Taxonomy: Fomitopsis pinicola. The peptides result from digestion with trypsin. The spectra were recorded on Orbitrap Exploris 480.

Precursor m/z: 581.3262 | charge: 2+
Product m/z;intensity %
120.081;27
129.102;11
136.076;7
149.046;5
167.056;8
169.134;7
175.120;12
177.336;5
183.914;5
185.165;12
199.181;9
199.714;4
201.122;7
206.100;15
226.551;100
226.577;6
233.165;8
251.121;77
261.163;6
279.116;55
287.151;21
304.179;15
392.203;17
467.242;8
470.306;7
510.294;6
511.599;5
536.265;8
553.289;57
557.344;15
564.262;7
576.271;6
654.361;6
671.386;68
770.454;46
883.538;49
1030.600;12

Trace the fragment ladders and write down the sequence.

Since the precursor at m/z 581.3262 has charge 2+, its neutral mass is 1160.638 Da.

y series | from C-terminus | start H2O + H+ (19.018):
y1 175.120: +156.102 = R
y ion 470.306: +295.186 = residues left unassigned
y ion 557.344: +87.038 = S
y ion 671.386: +114.042 = N
y ion 770.454: +99.068 = V
y ion 883.538: +113.084 = L/I
y ion 1030.600: +147.062 = F
The whole peptide (MH+) lies 131.05 above the last y ion, matching M

b ladder (N-terminus first), start = proton (1.007):
b2 279.116: +278.109 = possibly D + Y, or F + M (order not shown)
b3 392.203: +113.087 = L/I

Partial sequence: MFLVNS[gap 295.186]R. I and L are not distinguished.

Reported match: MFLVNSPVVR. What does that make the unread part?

295.186: PVV, 295.190 by calculation
Its calculated mass is 1160.638 Da, and the precursor gives 1160.638.

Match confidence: 99%
Ions assigned: imm F (120.081) | y1 (175.120) | int FL-CO (233.165) | a2 (251.121) | int FL (261.163) | b2 (279.116) | b3 (392.203) | y4 (470.306) | y5 (557.344) | y6-NH3 (654.361) | y6 (671.386) | y7 (770.454) | y8 (883.538) | y9 (1030.600)